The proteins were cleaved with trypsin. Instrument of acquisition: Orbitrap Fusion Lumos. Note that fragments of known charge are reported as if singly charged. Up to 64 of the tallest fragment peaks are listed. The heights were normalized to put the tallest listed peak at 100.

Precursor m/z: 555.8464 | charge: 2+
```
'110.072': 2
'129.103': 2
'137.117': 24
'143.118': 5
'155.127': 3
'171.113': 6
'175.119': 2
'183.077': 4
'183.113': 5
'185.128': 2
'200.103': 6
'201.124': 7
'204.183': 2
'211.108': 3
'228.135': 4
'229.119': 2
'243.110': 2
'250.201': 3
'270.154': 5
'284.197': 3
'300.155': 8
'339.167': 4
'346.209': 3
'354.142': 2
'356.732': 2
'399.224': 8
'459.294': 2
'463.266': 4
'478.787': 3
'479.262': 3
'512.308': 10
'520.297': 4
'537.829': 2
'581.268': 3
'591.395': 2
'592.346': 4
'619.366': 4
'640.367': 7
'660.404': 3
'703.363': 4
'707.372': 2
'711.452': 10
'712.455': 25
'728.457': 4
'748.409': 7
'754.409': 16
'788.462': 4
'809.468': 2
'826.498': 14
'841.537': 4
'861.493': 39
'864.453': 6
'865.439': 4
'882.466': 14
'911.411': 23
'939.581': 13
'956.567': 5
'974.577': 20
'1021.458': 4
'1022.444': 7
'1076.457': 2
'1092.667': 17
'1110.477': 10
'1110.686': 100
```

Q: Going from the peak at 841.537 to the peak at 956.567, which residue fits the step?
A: The interval measures 115.030 and matches aspartate (D), residue mass 115.027.

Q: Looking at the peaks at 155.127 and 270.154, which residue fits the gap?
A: Subtraction gives 115.027, which matches the residue mass of aspartate (D) (115.027).

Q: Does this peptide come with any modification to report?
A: Yes, modified as follows: a heavy SILAC label on K1 and a heavy SILAC label on K9.

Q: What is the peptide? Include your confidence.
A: K[+8.0142]ILEVHIDK[+8.0142] (secure, 99%)

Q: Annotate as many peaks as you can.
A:
1110.686: p
861.493: y7
137.117: y1-H2O
974.577: y8
748.409: y6
270.154: y2
956.567: b8
619.366: y5
841.537: b7
520.297: y4
728.457: b6
155.127: y1
478.787: b8++
250.201: b2
110.072: imm. H
591.395: b5

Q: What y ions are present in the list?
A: y1, y2, y4, y5, y6, y7 and y8.

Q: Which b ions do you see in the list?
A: b2, b5, b6, b7 and b8.